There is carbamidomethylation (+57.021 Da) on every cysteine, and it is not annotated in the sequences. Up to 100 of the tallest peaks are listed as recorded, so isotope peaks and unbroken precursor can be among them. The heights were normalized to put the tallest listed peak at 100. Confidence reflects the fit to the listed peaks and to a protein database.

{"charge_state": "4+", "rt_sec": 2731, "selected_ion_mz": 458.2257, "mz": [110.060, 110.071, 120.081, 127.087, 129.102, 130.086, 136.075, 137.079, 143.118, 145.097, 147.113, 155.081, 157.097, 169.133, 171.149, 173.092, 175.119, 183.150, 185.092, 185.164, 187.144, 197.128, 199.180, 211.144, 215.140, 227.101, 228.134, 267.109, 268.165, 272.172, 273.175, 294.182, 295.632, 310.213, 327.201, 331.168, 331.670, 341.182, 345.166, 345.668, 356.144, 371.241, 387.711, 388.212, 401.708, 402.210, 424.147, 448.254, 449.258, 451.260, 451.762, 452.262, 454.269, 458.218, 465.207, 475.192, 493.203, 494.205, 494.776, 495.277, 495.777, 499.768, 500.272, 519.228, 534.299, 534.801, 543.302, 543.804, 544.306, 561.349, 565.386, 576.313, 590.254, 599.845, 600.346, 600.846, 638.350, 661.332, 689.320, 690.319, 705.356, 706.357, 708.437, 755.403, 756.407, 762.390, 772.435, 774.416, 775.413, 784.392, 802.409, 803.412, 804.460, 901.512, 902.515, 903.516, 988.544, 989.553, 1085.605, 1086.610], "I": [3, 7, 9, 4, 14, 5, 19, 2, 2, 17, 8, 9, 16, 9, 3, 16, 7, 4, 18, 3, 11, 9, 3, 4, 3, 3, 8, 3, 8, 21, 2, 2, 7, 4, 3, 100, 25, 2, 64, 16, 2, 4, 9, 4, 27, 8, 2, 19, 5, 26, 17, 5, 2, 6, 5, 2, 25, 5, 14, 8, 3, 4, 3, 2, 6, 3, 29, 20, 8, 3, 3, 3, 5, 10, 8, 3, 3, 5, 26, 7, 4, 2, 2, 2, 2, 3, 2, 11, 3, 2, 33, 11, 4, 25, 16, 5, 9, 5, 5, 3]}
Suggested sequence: INVYYNEATGGNYVPR, 90%
Modified residues: none | Calculated mass: 1828.8744 Da | Precursor mass error: -0.4 ppm | Intensity explained: 8% | Bond coverage: 7 of 15 | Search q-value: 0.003 | Protein: Tubulin beta-4A chain (TUBB4A, P04350) | Residues: 47-62 | Protein's organism: Homo sapiens | Residues the ladder does not order: I1-N2, Y4-T9, G10-N12
Annotated peaks:
  272.172 y2
  136.075 imm. Y
  228.134 b2
  175.119 y1
  534.299 y4
  371.241 y3
  327.201 b3
  762.390 y7
  273.175 y2 isotope
  137.079 imm. Y isotope
Probable second peptide in the scan: ATLPSPDKLPGFK (3+, m/z 457.59): y1 147.113, b2 173.092, y2 294.182, y4 448.254, y7 804.460, y8 901.512, y9 988.544

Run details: The study covers Homo sapiens and Mus musculus. The sample: strain: C57BL/6; material: cerebellum; genotype: wild type; extract: whole tissue lysate (8 M urea); method: Orbitrap Exploris 480. Protease: trypsin. The peptide ions were fragmented by HCD.